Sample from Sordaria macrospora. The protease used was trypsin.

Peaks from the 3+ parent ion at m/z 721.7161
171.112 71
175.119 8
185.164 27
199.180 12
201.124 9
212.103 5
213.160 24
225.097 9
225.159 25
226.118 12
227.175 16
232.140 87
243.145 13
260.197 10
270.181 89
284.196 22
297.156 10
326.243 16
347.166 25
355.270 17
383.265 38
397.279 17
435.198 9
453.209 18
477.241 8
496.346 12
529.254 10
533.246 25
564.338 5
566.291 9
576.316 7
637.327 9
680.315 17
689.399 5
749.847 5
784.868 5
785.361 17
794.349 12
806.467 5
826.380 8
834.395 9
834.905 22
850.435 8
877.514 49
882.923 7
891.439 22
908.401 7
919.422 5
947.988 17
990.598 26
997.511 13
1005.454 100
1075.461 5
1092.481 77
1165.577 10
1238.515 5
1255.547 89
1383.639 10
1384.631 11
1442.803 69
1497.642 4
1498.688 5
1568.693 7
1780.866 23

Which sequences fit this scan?
VAVIIVANKYSPNNFWN[Deamidated]GR 0.99

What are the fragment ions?
171.112 = b2 | 175.119 = y1 | 185.164 = internal-VI-CO | 199.180 = internal-II-CO | 212.103 = internal-PN | 213.160 = internal-VI | 227.175 = internal-II | 232.140 = y2 | 243.145 = internal-NK | 270.181 = b3 | 284.196 = internal-AVI | 326.243 = internal-VII | 347.166 = y3 | 355.270 = a4 | 383.265 = b4 | 397.279 = internal-AVII | 477.241 = internal-ANKY | 496.346 = b5 | 533.246 = y4 | 680.315 = y5 | 784.868 = y13 2+ | 794.349 = y6 | 834.395 = y14 2+ | 908.401 = y7 | 1005.454 = y8 | 1075.461 = y9-NH3 | 1092.481 = y9 | 1238.515 = y10-NH3 | 1255.547 = y10 | 1383.639 = y11 | 1384.631 = y11 iso1 | 1780.866 = y15

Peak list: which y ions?
y1, y2, y3, y4, y5, y6, y7, y8, y9, y10, y11, y13, y14 and y15.

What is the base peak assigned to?
Peak m/z 1005.454 -> y8: the last 8 residues (PNNFWNGR), charge 1+.

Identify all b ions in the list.
b2, b3, b4 and b5.

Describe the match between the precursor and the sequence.
Taking 721.7164 as the calculated m/z, the error equals -0.4 ppm.